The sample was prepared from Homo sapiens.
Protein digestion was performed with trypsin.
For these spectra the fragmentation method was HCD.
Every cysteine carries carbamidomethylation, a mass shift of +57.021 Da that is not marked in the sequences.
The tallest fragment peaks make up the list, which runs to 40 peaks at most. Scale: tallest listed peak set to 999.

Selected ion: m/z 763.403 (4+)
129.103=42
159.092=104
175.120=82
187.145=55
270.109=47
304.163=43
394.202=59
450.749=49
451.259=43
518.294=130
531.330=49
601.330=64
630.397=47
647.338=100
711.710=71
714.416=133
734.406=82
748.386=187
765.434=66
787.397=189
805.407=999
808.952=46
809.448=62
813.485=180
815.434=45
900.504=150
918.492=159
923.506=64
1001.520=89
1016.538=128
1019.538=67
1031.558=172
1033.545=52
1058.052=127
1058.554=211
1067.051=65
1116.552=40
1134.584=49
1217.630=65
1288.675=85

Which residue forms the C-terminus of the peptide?
The residue is arginine (R).

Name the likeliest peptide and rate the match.
TERTIIVSMWAKISTQADTIGTETLER 99%

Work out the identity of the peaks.
175.12 [y1] | 304.16 [y2] | 518.29 [y4] | 647.34 [y5] | 748.39 [y6] | 805.41 [y7] | 918.49 [y8] | 1019.54 [y9] | 601.33 [b5] | 714.42 [b6] | 813.49 [b7] | 1031.56 [b9] | 1217.63 [b10] | 1288.68 [b11] | 765.43 [b13++] | 808.95 [b14++] | 923.51 [b16++] | 1016.54 [b18++] | 1067.05 [b19++] | 711.71 [b19+++] | 787.40 [y7-H2O] | 394.20 [y7-H2O++] | 450.75 [y8-H2O++] | 1001.52 [y9-H2O] | 1116.55 [y10-H2O] | 1058.05 [b19-H2O++] | 1058.55 [b19-NH3++] | 159.09 [Imm-W] | 809.45 [b14++ isotope]

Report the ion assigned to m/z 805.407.
m/z 805.407 is identified as y7, representing the last 7 residues (GTETLER), charge 1+.

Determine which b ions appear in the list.
b5, b6, b7, b9, b10, b11, b13, b14, b16, b18 and b19.